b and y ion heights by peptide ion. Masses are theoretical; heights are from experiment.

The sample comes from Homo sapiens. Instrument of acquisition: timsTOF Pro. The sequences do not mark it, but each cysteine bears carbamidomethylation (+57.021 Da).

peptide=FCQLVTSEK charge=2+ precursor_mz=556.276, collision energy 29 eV
363.187 92 y3
464.235 63 y4
563.304 36 y5
648.317 58 b5
676.388 100 y6
804.446 98 y7
964.477 83 y8

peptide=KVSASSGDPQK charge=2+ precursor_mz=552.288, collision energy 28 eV
386.240 71 b4
544.273 100 y5
718.337 75 y7
732.352 54 b8
957.464 66 b10
975.474 65 y10

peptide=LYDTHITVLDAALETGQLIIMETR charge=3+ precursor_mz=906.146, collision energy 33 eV
276.167 43 y2
405.209 62 y3
536.250 53 y4
586.303 45 b10(2+)
621.822 59 b11(2+)
649.334 31 y5
657.340 57 b12(2+)
702.382 49 y12(2+)
713.882 47 b13(2+)
762.418 71 y6
778.404 100 b14(2+)
828.928 37 b15(2+)
844.420 13 b7
857.438 45 b16(2+)
875.502 37 y7
921.468 43 b17(2+)
978.010 52 b18(2+)
1003.560 32 y8
1056.572 33 b9
1060.582 32 y9
1156.614 24 b21(2+)
1161.630 18 y10
1171.599 30 b10
1290.672 10 y11
1426.758 20 b13

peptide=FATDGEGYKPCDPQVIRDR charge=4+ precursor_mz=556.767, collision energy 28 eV
290.146 22 y2
320.160 18 b3
435.187 25 b4
442.259 100 y7(2+)
492.209 11 b5
559.331 26 y4
579.788 14 y9(2+)
628.314 42 y10(2+)
658.399 10 y5
692.362 26 y11(2+)
773.893 30 y12(2+)
802.404 34 y13(2+)
883.511 16 y7
895.436 27 y15(2+)
952.950 20 y16(2+)

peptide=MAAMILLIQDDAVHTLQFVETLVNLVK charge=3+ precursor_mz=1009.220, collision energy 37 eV
359.265 28 y3
473.308 67 y4
518.247 64 b5
572.377 50 y5
631.331 57 b6
645.377 100 y11(2+)
744.415 66 b7
786.508 73 y7
857.499 35 b8
868.957 86 b16(2+)
915.551 27 y8
963.538 63 y17(2+)
985.557 17 b9
1085.081 46 y19(2+)
1141.623 40 y20(2+)
1161.688 31 y10
1254.707 66 y22(2+)

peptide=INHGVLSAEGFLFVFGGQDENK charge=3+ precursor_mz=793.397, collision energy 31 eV
505.225 45 y4
563.288 67 b11(2+)
619.830 50 b12(2+)
690.305 22 y6
693.364 43 b13(2+)
729.357 39 y13(2+)
742.898 100 b14(2+)
747.327 37 y7
894.395 25 y8
993.464 27 y9
1125.569 19 b11
1140.532 13 y10
1238.653 45 b12